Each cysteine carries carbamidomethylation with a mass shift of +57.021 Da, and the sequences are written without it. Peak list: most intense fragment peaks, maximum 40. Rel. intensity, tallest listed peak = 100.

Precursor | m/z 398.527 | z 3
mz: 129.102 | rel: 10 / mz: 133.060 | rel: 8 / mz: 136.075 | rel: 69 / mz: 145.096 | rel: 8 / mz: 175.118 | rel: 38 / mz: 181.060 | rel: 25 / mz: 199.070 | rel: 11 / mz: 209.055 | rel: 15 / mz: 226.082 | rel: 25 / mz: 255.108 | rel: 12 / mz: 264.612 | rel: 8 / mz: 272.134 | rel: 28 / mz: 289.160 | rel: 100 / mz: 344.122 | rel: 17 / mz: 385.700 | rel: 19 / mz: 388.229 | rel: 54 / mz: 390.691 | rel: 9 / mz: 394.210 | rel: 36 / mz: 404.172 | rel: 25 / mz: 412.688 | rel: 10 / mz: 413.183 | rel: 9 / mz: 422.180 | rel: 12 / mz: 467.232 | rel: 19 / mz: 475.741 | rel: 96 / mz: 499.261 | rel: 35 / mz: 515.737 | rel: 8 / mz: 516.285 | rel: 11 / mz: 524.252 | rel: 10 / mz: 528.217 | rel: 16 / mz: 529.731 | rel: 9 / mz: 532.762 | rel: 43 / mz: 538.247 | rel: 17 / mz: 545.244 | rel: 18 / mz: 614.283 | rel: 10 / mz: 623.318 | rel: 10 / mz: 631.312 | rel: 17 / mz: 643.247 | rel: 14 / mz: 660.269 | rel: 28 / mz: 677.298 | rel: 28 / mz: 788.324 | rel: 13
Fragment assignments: 136.075 imm Y, 175.118 y1, 226.082 b2-18, 272.134 y2-17, 289.160 y2, 385.700 y6-17^2+, 388.229 y3, 394.210 y6^2+, 467.232 y7-17^2+, 475.741 y7^2+, 499.261 y4-17, 516.285 y4, 524.252 y8-17^2+, 532.762 y8^2+, 545.244 b4-18, 614.283 y5-17, 631.312 y5, 660.269 b5-18, 788.324 b6-18
Proposed peptide: ENYRDQVNR, probability 99%
Calculated monoisotopic mass: 1192.5585 Da
Share of listed intensity explained: 70%
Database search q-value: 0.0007
Protein's organism: Caenorhabditis elegans
Stretches of unproven order: none

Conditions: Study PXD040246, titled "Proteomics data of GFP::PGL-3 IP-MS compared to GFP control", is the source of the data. The sample material stems from Caenorhabditis elegans. The sample: material: embryos; treatment: heat stress (26 °C); extract: GFP-Trap immunoprecipitation. The digest was prepared with trypsin. Spectra from Orbitrap Exploris 480, fragmentation method HCD.